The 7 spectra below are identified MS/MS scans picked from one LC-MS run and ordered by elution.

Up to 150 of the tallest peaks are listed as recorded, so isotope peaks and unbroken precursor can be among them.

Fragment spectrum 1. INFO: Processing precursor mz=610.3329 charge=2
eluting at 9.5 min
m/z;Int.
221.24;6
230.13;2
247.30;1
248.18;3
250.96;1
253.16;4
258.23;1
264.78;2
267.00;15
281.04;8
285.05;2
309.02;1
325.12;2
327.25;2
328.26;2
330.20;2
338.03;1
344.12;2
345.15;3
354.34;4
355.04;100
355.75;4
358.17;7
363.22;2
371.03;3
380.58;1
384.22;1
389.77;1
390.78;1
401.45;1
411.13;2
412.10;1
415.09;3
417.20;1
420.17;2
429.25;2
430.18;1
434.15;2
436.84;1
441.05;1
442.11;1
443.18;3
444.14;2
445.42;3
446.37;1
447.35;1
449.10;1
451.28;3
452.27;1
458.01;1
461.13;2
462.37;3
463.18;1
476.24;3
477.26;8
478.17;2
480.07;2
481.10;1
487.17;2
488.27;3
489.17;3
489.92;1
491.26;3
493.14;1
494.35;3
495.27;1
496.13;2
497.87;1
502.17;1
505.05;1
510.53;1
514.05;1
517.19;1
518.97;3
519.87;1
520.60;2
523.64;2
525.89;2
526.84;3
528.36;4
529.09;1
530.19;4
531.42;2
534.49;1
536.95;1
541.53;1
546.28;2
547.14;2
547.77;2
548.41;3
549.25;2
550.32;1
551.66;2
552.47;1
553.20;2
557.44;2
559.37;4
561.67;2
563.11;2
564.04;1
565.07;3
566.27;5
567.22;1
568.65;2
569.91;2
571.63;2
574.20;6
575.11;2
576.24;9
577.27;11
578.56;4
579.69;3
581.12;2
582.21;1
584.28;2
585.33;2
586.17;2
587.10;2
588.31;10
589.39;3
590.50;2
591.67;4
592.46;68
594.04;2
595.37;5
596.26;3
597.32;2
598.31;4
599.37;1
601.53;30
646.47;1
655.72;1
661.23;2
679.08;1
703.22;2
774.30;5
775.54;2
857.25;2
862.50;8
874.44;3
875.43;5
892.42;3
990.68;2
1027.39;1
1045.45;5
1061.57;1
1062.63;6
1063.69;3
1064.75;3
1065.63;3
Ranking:
  [+229.1629]-QSNSGATK[+42.0106]R - 0.90
Explained intensity: 12%
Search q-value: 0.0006
Species: Homo sapiens
Assignments: 601.53 -> prec-H2O²⁺, 358.17 -> b1, 574.20 -> y5, 875.43 -> b7, 1045.45 -> b8, 774.30 -> b6, 559.37 -> b3, 345.15 -> y2, 703.22 -> b5, 330.20 -> a1, 575.11 -> y5 iso1

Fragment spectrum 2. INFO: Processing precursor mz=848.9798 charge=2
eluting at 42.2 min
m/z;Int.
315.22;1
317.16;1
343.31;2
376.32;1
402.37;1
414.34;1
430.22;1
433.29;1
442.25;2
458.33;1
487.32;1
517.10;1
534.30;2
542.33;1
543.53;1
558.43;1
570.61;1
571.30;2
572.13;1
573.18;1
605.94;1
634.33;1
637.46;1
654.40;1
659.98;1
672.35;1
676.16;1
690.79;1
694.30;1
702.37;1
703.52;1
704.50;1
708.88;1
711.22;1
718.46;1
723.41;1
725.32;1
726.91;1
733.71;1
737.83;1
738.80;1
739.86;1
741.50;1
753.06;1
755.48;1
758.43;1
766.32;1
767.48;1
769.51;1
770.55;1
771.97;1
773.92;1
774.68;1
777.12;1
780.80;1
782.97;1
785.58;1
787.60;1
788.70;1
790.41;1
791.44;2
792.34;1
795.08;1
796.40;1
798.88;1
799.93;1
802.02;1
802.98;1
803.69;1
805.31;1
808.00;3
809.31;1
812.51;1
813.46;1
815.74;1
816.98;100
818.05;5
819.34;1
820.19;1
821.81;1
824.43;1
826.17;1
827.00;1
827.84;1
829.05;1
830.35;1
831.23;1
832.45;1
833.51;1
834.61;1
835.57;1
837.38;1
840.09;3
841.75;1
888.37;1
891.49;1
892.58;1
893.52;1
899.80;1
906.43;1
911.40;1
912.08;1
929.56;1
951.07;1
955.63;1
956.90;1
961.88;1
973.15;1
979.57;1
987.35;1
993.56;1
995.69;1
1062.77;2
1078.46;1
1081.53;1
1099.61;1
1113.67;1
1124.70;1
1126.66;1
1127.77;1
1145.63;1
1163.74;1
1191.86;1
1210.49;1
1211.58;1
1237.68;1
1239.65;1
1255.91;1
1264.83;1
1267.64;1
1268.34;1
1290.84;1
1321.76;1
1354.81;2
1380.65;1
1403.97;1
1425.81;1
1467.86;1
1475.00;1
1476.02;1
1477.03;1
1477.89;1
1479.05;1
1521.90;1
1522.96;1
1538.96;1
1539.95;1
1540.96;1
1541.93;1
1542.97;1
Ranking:
  [+229.1629]-IVEM[+15.9949]STSK[+42.0106]TGK[+229.1629] - 0.90
Explained intensity: 4%
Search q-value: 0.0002
Assignments: 840.09 -> prec-H2O²⁺, 571.30 -> b3, 534.30 -> y3, 572.13 -> b3 iso1

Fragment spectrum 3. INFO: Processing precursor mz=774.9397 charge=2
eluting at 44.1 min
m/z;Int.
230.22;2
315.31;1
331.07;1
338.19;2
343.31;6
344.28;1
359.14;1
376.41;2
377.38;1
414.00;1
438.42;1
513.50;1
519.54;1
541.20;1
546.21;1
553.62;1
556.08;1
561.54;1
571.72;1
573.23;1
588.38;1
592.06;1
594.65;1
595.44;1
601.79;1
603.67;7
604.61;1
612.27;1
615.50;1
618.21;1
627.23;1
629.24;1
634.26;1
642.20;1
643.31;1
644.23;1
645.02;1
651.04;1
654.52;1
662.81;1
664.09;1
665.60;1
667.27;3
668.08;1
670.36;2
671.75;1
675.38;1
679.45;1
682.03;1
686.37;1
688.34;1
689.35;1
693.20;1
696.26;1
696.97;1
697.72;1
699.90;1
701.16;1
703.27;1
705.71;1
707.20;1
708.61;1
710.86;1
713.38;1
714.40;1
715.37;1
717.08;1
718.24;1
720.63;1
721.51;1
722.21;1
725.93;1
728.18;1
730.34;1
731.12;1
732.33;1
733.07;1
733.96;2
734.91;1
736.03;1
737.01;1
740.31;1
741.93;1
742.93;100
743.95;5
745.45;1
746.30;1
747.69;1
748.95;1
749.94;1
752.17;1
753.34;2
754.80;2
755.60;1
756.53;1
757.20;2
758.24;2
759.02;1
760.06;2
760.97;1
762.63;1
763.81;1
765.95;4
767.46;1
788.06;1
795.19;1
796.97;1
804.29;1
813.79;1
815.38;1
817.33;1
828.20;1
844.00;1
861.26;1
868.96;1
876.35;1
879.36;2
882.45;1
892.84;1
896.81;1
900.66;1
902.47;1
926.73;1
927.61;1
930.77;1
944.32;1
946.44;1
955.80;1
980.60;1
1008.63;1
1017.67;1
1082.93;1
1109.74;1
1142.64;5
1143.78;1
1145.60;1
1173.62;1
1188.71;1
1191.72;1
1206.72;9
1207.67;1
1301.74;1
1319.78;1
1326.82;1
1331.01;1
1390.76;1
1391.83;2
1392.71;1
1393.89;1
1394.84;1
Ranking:
  [+229.1629]-LPTEM[+15.9949]EGK[+42.0106]K[+229.1629] - 0.90
Explained intensity: 10%
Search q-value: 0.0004
Species: Homo sapiens
Assignments: 1206.72 -> y8, 343.31 -> b1, 765.95 -> prec-H2O²⁺, 376.41 -> y1, 1207.67 -> y8 iso1, 377.38 -> y1 iso1

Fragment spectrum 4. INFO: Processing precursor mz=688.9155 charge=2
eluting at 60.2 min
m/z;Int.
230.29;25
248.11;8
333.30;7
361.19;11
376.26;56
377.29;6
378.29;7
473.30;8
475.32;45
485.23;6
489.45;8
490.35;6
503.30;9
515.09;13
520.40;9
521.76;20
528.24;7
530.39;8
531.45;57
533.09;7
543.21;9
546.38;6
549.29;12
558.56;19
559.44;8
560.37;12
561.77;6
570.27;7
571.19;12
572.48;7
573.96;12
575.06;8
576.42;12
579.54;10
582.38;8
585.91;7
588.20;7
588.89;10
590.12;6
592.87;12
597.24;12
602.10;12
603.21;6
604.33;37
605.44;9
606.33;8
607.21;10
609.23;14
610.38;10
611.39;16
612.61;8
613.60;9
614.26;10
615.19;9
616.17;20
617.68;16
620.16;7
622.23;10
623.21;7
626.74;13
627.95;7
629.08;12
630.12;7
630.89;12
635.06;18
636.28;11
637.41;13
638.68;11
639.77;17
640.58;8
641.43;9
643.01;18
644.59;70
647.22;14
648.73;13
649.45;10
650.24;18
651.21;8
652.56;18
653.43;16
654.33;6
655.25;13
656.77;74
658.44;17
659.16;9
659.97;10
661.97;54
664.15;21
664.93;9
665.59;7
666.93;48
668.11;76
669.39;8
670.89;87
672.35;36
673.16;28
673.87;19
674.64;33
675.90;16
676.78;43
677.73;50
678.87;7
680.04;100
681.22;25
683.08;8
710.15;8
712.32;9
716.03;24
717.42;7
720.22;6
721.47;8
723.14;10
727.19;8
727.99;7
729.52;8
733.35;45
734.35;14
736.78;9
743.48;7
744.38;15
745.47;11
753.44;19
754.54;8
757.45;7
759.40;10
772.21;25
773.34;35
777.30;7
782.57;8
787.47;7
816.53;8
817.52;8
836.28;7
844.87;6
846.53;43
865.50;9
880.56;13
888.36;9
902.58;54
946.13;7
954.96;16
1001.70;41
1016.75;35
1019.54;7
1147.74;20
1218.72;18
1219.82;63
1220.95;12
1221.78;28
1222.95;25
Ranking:
  [+229.1629]-MK[+42.0106]IEEVK[+229.1629] - 0.99
Explained intensity: 26%
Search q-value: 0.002
Species: Homo sapiens
Assignments: 680.04 -> prec-H2O²⁺, 644.59 -> b3, 531.45 -> b2, 376.26 -> y1, 902.58 -> b5, 733.35 -> y4, 475.32 -> y2, 846.53 -> y5, 1001.70 -> b6, 604.33 -> y3, 1016.75 -> y6, 773.34 -> b4, 734.35 -> y4 iso1, 361.19 -> b1, 503.30 -> a2, 605.44 -> y3 iso1, 333.30 -> a1, 377.29 -> y1 iso1

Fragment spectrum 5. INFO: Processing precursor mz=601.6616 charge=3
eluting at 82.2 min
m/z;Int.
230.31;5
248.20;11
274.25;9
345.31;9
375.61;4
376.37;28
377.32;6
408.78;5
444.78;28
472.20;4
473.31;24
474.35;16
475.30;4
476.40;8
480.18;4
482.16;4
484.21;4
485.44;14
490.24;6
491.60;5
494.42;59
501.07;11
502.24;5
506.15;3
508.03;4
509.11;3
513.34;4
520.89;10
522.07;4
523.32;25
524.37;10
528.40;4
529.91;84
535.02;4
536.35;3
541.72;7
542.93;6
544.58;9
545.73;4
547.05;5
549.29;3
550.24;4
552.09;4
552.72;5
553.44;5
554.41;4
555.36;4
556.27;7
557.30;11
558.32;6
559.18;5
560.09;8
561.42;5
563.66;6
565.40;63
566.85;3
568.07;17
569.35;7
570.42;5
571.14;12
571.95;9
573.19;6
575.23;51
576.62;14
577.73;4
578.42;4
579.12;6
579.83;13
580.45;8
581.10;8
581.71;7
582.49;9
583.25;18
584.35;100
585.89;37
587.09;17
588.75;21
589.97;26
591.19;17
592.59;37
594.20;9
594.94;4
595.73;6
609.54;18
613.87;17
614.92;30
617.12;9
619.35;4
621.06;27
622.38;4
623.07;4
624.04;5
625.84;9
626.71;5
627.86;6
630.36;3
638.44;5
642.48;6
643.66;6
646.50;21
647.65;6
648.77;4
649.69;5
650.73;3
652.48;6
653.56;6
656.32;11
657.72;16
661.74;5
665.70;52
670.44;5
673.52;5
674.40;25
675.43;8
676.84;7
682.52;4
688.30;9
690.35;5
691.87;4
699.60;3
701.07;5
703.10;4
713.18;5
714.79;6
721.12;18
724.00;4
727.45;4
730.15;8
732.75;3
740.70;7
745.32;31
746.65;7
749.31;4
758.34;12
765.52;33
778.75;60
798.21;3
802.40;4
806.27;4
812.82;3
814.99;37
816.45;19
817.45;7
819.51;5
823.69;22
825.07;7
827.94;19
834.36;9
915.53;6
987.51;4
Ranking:
  [+229.1629]-SLEEEK[+42.0106]AAVTEAVR - 0.99
Explained intensity: 27%
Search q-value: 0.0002
Species: Homo sapiens
Assignments: 529.91 -> b7²⁺, 565.40 -> b8²⁺, 665.70 -> b10²⁺, 575.23 -> y5, 814.99 -> b13²⁺, 765.52 -> b12²⁺, 745.32 -> y7, 614.92 -> b9²⁺, 674.40 -> y6, 816.45 -> y8, 656.32 -> y6-H2O or b10-H2O²⁺, 520.89 -> b7-H2O²⁺, 274.25 -> y2, 688.30 -> b4, 345.31 -> y3, 730.15 -> b11²⁺, 675.43 -> y6 iso1, 987.51 -> b6

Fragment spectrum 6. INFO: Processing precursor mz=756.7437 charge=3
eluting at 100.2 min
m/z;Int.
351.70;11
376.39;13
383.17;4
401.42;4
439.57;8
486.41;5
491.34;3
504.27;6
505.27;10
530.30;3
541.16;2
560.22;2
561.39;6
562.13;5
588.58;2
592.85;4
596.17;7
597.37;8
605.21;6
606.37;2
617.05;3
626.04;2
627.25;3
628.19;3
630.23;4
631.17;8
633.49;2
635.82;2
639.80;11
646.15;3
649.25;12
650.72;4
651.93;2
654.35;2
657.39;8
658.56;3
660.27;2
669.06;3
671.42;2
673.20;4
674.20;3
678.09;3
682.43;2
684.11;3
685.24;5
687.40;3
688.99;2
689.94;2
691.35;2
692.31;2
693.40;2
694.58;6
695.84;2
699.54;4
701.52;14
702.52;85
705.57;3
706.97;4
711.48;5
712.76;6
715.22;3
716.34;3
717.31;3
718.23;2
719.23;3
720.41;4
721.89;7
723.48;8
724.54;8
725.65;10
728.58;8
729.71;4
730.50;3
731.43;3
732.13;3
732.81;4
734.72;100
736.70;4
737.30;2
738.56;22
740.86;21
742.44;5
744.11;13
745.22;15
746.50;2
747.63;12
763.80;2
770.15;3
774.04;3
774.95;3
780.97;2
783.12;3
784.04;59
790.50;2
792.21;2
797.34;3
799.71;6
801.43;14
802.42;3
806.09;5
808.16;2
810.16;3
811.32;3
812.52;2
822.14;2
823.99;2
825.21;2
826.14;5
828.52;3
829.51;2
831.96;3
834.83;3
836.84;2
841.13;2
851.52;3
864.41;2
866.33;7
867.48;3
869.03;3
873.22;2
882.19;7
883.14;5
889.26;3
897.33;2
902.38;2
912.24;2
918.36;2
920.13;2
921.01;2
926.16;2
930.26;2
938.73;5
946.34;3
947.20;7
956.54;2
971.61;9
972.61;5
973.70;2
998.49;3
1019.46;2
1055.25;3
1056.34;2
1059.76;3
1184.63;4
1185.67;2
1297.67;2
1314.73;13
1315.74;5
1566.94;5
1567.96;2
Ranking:
  [+229.1629]-IEYDTFGELK[+42.0106]VPNDK[+229.1629] - 0.99
Explained intensity: 38%
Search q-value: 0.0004
Species: Homo sapiens
Assignments: 734.72 -> b10²⁺, 702.52 -> y4, 784.04 -> b11²⁺, 801.43 -> y5, 376.39 -> y1, 649.25 -> b9²⁺, 351.70 -> y4²⁺, 725.65 -> b10-H2O²⁺, 971.61 -> y6, 1566.94 -> b11, 972.61 -> y6 iso1, 1184.63 -> b8, 802.42 -> y5 iso1, 851.52 -> b5, 998.49 -> b6, 491.34 -> y2, 1297.67 -> b9, 1185.67 -> b8 iso1, 1567.96 -> b11 iso1

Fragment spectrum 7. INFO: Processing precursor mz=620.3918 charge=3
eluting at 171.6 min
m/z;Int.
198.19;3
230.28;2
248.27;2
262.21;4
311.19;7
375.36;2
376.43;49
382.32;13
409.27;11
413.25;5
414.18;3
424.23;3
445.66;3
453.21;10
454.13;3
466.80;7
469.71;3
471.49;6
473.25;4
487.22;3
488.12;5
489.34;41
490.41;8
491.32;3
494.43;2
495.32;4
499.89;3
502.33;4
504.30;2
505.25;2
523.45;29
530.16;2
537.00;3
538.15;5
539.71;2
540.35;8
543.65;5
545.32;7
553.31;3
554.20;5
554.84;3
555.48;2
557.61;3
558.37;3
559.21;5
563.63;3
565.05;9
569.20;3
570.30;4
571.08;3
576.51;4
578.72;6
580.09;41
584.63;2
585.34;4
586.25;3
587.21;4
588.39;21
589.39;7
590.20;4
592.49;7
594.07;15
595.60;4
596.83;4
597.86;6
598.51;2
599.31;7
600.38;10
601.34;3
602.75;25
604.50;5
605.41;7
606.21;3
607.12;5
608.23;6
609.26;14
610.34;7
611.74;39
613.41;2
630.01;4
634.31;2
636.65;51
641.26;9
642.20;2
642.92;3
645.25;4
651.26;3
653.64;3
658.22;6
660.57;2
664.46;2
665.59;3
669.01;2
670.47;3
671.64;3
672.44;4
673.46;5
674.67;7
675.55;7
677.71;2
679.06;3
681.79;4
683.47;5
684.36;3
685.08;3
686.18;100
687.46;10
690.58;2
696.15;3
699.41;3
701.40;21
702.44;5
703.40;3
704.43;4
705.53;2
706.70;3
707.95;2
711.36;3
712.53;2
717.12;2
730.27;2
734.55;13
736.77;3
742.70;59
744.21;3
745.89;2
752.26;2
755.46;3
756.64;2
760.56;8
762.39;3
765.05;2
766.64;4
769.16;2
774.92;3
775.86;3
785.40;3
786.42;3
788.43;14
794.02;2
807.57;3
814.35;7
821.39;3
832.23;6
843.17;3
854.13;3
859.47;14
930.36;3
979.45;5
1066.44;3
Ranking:
  [+229.1629]-C[+57.0215]AQPVFLLLVIK[+229.1629] - 0.99
Explained intensity: 34%
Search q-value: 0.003
Species: Homo sapiens
Assignments: 686.18 -> b10²⁺ or b4, 742.70 -> b11²⁺, 376.43 -> y1, 489.34 -> y2, 580.09 -> b8²⁺, 523.45 -> b7²⁺, 588.39 -> y3, 701.40 -> y4, 490.41 -> y2 iso1, 702.44 -> y4 iso1, 785.40 -> b5

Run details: The biological material was derived from Homo sapiens. Experimental condition: material: cells; health: high grade serous ovarian cancer; extract: acetyl-lysine peptide enrichment (acetylome); multiplexed conditions: cell line pairs (platinum-sensitive and resistant), carboplatin 8 h, 24 h or vehicle, plus bridge channel. Cleaved with trypsin. Setup: Orbitrap Fusion, CID. Fragment masses are of low resolution, good to about 0.5 m/z.